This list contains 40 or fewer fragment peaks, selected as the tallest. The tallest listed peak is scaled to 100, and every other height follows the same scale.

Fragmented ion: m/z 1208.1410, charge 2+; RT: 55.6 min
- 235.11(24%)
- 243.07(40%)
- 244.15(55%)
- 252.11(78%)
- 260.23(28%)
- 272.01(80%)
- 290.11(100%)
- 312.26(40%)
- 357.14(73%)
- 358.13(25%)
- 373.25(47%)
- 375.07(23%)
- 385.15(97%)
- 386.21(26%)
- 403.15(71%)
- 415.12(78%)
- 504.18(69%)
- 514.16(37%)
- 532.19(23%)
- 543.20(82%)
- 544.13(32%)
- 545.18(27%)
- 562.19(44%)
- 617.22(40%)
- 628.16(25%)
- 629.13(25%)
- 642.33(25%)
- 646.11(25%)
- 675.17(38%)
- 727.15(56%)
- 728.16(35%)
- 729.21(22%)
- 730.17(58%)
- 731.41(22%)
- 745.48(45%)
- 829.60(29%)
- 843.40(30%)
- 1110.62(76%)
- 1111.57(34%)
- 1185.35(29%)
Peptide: NHYFLTSTQNVPLAVLLGENGK
Estimated confidence: strong
Chemical formula: C109H171N29O33
Calculated monoisotopic mass: 2414.2594 Da
Explained intensity: 30%
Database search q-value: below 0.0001
Protein's organism: Bacillus subtilis
Observed mass: 2414.267 Da
Order not fixed by the main ion series: N1-H2, T6-V11, P12-A14, G18-K22
Matched peaks: 415.12 [b3], 252.11 [b2], 1110.62 [y11], 504.18 [y5], 562.19 [b4], 617.22 [y6], 675.17 [b5], 1111.57 [y11 13C], 843.40 [b15^2], 829.60 [y8], 235.11 [b2-NH3]

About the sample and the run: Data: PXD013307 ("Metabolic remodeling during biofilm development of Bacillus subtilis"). Source species: Bacillus subtilis subsp. subtilis NCIB 3610 = ATCC 6051 = DSM 10. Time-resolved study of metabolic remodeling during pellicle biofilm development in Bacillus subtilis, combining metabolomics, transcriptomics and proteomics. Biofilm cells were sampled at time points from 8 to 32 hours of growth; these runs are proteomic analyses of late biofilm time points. Conditions of this sample: strain: NCIB 3610; material: pellicle biofilm cells; time: 28 h. The peptides result from digestion with trypsin. Tandem mass spectra were obtained by HCD. Fragments were measured at unit resolution, so match them within 0.5 m/z.